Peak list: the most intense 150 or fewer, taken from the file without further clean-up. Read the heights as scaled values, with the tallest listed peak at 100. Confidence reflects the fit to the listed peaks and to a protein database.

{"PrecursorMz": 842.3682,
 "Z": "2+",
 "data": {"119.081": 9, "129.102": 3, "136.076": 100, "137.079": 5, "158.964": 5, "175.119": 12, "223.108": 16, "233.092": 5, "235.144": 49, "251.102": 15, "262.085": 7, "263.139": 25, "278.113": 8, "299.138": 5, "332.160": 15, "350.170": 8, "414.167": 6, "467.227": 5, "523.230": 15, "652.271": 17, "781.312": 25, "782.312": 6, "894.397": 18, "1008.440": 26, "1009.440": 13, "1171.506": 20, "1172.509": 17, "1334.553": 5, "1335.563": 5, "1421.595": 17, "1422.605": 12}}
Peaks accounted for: 175.119 -> y1 +R; 523.230 -> y4 +SC(cam)T; 652.271 -> y5 +E; 781.312 -> y6 +E; 894.397 -> y7 +L; 1008.440 -> y8 +N; 1171.506 -> y9 +Y; 1421.595 -> y11 +SY; 263.139 -> b2 +VY; 350.170 -> b3 +S; 332.160 -> b3-H2O; 235.144 -> a2; 223.108 -> int(YS-CO); 233.092 -> int(YS-H2O); 251.102 -> int(YS); 262.085 -> int(C(cam)T); 278.113 -> int(YN); 414.167 -> int(YSY); 136.076 -> immonium Y; 137.079 -> immonium Y M+1; 782.312 -> y6 M+1; 1009.440 -> y8 M+1; 1172.509 -> y9 M+1; 1422.605 -> y11 M+1
Assignment: VYSYYNLEESC(cam)TR - very high, 99%
Modified residues: carbamidomethylation on C11; Monoisotopic mass: 1682.7246 Da; Precursor error: -1.7 ppm; Matched intensity: 92%; Residues whose order the peaks leave open: V1-Y2, S10-T12

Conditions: The sample originates from Rattus norvegicus. Sample conditions: method: nanoLC-MS/MS, data-dependent acquisition, label-free. The protease used was trypsin.